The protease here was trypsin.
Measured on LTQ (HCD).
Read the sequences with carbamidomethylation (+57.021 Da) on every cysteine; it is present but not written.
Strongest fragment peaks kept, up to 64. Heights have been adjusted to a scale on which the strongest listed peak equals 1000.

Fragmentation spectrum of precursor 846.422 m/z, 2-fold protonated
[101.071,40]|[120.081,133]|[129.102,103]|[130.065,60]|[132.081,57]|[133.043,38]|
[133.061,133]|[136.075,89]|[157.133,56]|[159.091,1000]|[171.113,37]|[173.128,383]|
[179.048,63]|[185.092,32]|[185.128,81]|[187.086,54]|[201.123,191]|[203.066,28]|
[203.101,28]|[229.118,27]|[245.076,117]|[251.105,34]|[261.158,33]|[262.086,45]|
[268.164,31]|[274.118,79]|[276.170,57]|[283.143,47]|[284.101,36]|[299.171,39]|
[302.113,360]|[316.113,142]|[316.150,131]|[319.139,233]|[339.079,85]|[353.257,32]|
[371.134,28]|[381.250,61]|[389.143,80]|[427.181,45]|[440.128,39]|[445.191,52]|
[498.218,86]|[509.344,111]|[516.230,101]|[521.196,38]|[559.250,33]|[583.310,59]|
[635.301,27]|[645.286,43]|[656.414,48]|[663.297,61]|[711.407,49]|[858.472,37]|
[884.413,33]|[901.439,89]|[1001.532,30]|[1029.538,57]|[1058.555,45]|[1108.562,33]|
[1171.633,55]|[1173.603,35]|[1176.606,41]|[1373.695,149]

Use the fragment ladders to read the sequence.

The precursor appears at m/z 846.422 with charge 2+; its neutral mass is 1690.829 Da.

Reading the y ions from the C-terminus, with water plus a proton (19.018) as the start:
y1 133.061: +114.043 = N
y2 319.139: +186.078 = W
y4 521.196: +202.057 = possibly D + S
y ion 901.439: +380.243 = a gap, left open
y ion 1029.538: +128.099 = K
y ion 1176.606: +147.068 = F
Remaining mass between the last y ion and MH+: 515.23 = a gap, left open

b-ion ladder, read starting at the N-terminus, from a single proton (1.007):
b2 201.123: +200.116 = possibly L/I + S, or T + V
b3 316.150: +115.027 = D
b4 445.191: +129.041 = E
b5 516.230: +71.039 = A
b6 663.297: +147.067 = F
b ion 1001.532: +338.235 = a gap, left open
b ion 1058.555: +57.023 = G
b ion 1171.633: +113.078 = L/I
b ion 1373.695: +202.062 = possibly A + M, or D + S
The whole peptide (MH+ - H2O) lies 300.13 above the last b ion, matching possibly H + Y, or N + W

From b 1001.532, y 901.439 and the neutral mass: 210.13 = possibly L/I + P

These singly charged ions give only part of the sequence: [200.116 Da]DEAFK[210.13 Da]GL[202.062 Da]WN. Each L may be isoleucine.

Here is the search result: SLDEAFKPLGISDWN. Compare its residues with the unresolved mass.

200.116 Da is SL, whose residues add up to 200.116.
210.13 Da is PL, whose residues add up to 210.137.
202.062 Da is SD, whose residues add up to 202.059.
Whole peptide: calculated 1690.820 Da, measured 1690.829.

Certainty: 99%
What each peak is: y1 = 133.061 | y2 = 319.139 | y4 = 521.196 | y8 = 901.439 | y9 = 1029.538 | y10 = 1176.606 | b2 = 201.123 | b3 = 316.150 | b4 = 445.191 | b5 = 516.230 | b6 = 663.297 | b9 = 1001.532 | b10 = 1058.555 | b11 = 1171.633 | b13 = 1373.695 | y2-NH3 = 302.113 | y8-NH3 = 884.413 | b4-H2O = 427.181 | b5-H2O = 498.218 | b6-H2O = 645.286 | a2 = 173.128 | a6 = 635.301 | int(LG) = 171.113 | int(SD) = 203.066 | int(LD) = 229.118 | int(DE) = 245.076 | int(PLG) = 268.164 | int(FK) = 276.170 | int(DEA) = 316.113 | int(SDW-H2O) = 371.134 | int(PLGI) = 381.250 | int(SDW) = 389.143 | int(PLGISD) = 583.310 | imm F = 120.081 | imm W = 159.091